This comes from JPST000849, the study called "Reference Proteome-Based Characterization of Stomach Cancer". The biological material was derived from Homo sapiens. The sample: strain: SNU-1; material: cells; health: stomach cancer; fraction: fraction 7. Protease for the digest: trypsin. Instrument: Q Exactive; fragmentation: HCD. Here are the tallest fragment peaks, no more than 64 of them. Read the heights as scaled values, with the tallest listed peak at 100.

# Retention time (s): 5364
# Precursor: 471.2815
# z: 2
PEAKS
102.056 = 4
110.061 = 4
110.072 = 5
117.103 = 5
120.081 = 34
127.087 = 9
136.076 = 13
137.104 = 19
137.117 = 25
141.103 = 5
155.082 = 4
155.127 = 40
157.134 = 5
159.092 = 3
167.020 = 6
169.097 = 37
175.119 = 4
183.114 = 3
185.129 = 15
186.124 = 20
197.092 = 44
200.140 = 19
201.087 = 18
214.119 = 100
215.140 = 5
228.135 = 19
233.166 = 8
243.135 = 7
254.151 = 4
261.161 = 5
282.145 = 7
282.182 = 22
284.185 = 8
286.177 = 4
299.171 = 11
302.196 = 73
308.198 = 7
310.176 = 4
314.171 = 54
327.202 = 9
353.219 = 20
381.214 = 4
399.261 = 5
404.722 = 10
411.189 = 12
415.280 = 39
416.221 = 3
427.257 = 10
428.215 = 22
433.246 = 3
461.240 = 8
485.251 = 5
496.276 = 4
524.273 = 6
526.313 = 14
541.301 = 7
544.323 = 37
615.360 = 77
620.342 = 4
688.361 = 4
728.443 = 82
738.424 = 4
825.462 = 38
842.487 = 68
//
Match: VNLAELFK(+8) (confidence 99%)
Chemical formula: C38[13C]6H72N8[15N]2O12
Mass error: +1.2 ppm
Share of listed intensity explained: 79%
Bonds covered: 7 of 7
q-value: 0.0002
Peaks accounted for: 102.06 immonium E, 120.08 immonium F, 137.12 y1-H2O, 155.13 y1, 157.13 internal-LA-CO, 185.13 internal-LA, 186.12 a2, 197.09 b2-NH3, 200.14 internal-NL-CO, 201.09 internal-AE, 214.12 b2, 215.14 internal-EL-CO, 228.14 internal-NL, 233.17 internal-LF-CO, 243.14 internal-EL, 261.16 internal-LF, 284.19 y2-H2O, 299.17 internal-NLA, 302.20 y2, 310.18 b3-NH3, 314.17 internal-LAE, 327.20 b3, 381.21 b4-NH3, 415.28 y3, 427.26 internal-LAEL, 428.22 internal-NLAE, 461.24 internal-AELF, 526.31 y4-H2O, 544.32 y4, 615.36 y5, 728.44 y6, 825.46 y7-NH3, 842.49 y7